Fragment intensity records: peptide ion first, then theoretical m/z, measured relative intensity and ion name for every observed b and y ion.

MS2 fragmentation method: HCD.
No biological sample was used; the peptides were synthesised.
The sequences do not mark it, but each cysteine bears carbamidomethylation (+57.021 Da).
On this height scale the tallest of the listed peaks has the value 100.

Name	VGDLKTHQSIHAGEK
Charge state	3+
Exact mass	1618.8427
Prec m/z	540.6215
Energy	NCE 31
   Product m/z  rel. int. [%]          label
       147.113             11             y1
       157.097             10             b2
       271.140              3           y5^2
       272.124             15             b3
       276.155              2             y2
       333.177              6             y3
       371.198              1           y7^2
       376.208              3           b7^2
       404.214             10             y4
       435.227              6           y8^2
       440.238              9           b8^2
       483.754              5           b9^2
       503.757              6           y9^2
       554.281             13          y10^2
       608.825              5          b11^2
       614.351              1             b6
       618.328             18          y11^2
       644.344              3          b12^2
       654.357              6             y6
       672.855              6          b13^2
       674.870             24          y12^2
       732.384             28          y13^2
       737.376             11          b14^2
       741.389             21             y7
       751.410              7             b7
       760.894            100          y14^2
       869.448              8             y8
      1006.506              5             y9
      1107.554              5            y10

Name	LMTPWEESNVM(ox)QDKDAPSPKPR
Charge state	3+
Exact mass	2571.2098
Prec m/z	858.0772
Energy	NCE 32
   Product m/z  rel. int. [%]          label
       175.119             17             y1
       245.132            100             b2
       272.172             27             y2
       346.180             36             b3
       497.319             13             y4
       584.352             13             y5
       681.404             60             y6
       693.346             22          y12^2
       752.441             79             y7
       843.417             48          y15^2
       867.468             47             y8
       907.939             35          y16^2
       972.460             93          y17^2
       995.563             29             y9
      1065.500             66          y18^2
      1110.590             13            y10
      1114.026             73          y19^2
      1164.550             30          y20^2
      1199.556             18          b21^2
      1238.649             15            y11

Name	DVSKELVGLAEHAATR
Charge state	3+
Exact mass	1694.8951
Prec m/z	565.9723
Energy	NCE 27
   Product m/z  rel. int. [%]          label
       175.119             14             y1
       215.103             23             b2
       276.167              5             y2
       278.154             51           y5^2
       302.135              9             b3
       342.675             15           y6^2
       347.204             17             y3
       378.193             32           y7^2
       418.241             51             y4
       434.735             11           y8^2
       463.246             30           y9^2
       471.269              6           b9^2
       512.780             26          y10^2
       555.300             41             y5
       559.272             11             b5
       569.322             32          y11^2
       633.844             70          y12^2
       639.838             19          b12^2
       672.356              9             b6
       675.357             15          b13^2
       684.342             26             y6
       697.891             30          y13^2
       741.407            100          y14^2
       755.379             30             y7
       761.399              5          b15^2
       771.425             12             b7
       828.446             29             b8
       925.485             21             y9
       941.530             17             b9
      1012.567             10            b10
      1141.610             13            b11

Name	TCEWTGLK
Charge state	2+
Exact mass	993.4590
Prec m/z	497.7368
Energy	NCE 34
   Product m/z  rel. int. [%]          label
       147.113             34             y1
       260.197             16             y2
       262.086             44             b2
       317.218             48             y3
       391.128              7             b3
       418.266             64             y4
       447.213             16           y7^2
       577.208              3             b4
       604.345             64             y5
       733.388            100             y6
       893.419             41             y7

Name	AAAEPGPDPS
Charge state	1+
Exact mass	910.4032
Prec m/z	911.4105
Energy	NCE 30
   Product m/z  rel. int. [%]          label
       203.103             16             y2
       214.119              2             b3
       318.130              2             y3
       343.161              3             b4
       415.182              9             y4
       472.204              5             y5
       497.235              2             b6
       569.257            100             y6
       698.299              2             y7
       709.315              3             b8
       806.368              1             b9

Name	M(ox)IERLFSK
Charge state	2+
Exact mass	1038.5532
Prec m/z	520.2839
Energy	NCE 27
   Product m/z  rel. int. [%]          label
       147.113             50             y1
       234.145            100             y2
       779.441            100             y6
       806.423            100             b6
       893.455            100             b7

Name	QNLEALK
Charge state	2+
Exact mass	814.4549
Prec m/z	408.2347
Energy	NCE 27
   Product m/z  rel. int. [%]          label
       147.113             86             y1
       243.109              8             b2
       260.197             52             y2
       287.184              8           y5^2
       331.234            100             y3
       460.277             62             y4
       573.361             50             y5
       687.404             18             y6

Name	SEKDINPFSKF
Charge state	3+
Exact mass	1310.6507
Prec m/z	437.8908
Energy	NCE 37
   Product m/z  rel. int. [%]          label
       166.086             29             y1
       217.082             22             b2
       230.606              2           b4^2
       264.644              2           y4^2
       294.181             48             y2
       313.171             35           y5^2
       381.213             58             y3
       460.204            100             b4
       528.282             40             y4
       573.288             37             b5
       625.334             41             y5
       687.331             12             b6

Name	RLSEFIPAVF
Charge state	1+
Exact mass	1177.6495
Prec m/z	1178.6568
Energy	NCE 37
   Product m/z  rel. int. [%]          label
       166.086              8             y1
       265.155             33             y2
       270.192              8             b2
       357.224             13             b3
       433.245             36             y4
       486.267            100             b4
       633.336             77             b5
       746.420             36             b6
       914.509             31             b8
      1013.578             21             b9

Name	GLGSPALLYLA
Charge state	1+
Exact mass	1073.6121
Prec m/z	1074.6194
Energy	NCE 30
   Product m/z  rel. int. [%]          label
       171.113              5             b2
       228.134              7             b3
       315.166             17             b4
       412.219              6             b5
       483.256             50             b6
       596.340            100             b7
       663.408             12             y6
       709.424             60             b8
       760.460             24             y7
       872.488             61             b9
       985.572             22            b10

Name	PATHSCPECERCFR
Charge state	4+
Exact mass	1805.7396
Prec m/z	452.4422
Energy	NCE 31
   Product m/z  rel. int. [%]          label
       169.097              2             b2
       175.119              4             y1
       204.106              8           b4^2
       247.622              4           b5^2
       270.145              1             b3
       319.663              3           y4^2
       327.637              5           b6^2
       385.167              7           y8^3
       407.204              5             b4
       438.511              2           y9^3
       464.200             10           y6^2
       482.218              3             y3
       494.236              2             b5
       513.208             26          y11^3
       528.721              9           y7^2
       546.891             10          y12^3
       570.570             19          y13^3
       577.247            100           y8^2
       657.263             21           y9^2
       700.779             46          y10^2
       769.308              9          y11^2

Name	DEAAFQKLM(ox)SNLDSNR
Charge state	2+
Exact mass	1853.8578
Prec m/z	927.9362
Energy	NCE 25
   Product m/z  rel. int. [%]          label
       316.114             50             b3
       376.194            100             y3
       387.151             75             b4
       534.219             25             b5
       661.330             25          y11^2
       734.864             75          y12^2
       770.383             50          y13^2
       805.380             50             y7
       805.901            100          y14^2
       870.423            100          y15^2
       903.457             50             b8
       952.415             50             y8
      1065.499             75             y9
      1193.594             50            y10